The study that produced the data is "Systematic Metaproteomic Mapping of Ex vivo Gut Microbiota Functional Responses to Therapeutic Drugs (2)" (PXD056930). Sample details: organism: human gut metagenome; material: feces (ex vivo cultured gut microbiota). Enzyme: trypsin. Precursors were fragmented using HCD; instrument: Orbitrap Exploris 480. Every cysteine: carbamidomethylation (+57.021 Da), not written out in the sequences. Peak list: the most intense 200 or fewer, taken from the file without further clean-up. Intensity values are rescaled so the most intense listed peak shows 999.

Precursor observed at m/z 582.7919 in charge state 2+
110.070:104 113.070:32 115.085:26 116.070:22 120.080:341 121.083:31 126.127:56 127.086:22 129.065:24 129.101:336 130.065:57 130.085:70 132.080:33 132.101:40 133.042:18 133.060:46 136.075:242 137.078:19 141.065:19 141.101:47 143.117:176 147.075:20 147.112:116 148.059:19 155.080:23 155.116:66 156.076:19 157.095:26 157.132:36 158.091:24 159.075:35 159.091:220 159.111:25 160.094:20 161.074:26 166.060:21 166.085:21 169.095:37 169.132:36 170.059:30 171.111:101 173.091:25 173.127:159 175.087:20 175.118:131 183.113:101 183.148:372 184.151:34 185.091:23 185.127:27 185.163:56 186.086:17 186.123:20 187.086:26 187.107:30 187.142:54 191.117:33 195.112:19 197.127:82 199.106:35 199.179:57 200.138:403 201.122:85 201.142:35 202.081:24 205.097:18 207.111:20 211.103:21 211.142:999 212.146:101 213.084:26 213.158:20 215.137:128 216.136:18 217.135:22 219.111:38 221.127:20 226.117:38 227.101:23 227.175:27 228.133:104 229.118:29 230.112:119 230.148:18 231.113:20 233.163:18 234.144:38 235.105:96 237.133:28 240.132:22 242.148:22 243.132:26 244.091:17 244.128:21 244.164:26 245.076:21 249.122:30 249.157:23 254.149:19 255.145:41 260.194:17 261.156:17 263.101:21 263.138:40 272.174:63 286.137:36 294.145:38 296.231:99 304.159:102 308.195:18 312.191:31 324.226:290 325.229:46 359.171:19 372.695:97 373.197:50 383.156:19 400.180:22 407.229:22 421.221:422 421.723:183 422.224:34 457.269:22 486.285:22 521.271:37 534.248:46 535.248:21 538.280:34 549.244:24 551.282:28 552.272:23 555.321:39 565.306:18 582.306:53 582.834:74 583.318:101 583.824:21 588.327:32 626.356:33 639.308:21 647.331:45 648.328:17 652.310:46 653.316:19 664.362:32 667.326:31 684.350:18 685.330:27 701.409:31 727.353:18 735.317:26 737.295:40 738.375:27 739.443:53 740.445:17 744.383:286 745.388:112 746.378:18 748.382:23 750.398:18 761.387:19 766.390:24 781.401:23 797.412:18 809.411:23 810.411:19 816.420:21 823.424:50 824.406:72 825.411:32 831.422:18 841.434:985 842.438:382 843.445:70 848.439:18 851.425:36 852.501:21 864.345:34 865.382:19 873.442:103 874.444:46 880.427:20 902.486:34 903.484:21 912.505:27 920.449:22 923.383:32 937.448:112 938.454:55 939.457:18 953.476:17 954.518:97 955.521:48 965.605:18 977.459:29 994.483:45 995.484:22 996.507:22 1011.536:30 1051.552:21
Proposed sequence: NLGDIMNLM[Oxidation]K, probability 0.90
Precursor error: +1.2 ppm; Share of listed intensity explained: 13%; Bond coverage: 8 of 9; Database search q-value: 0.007; Measured neutral mass: 1163.569 Da; Stretches of unproven order: N1-L2
Ions assigned:
y1-H2O	129.101
y1-NH3	130.085
y1	147.112
a2	200.138
a2 M+1	201.142
b2	228.133
y2-CH4SO	230.148
y2	294.145
b4-NH3	383.156
b4	400.180
y3	407.229
y4	521.271
y5	652.310
y5 M+1	653.316
y7-CH4SO	816.420
y8-CH4SO	873.442
y8-CH4SO M+1	874.444
y7	880.427
y8	937.448
y8 M+1	938.454
y8 M+2	939.457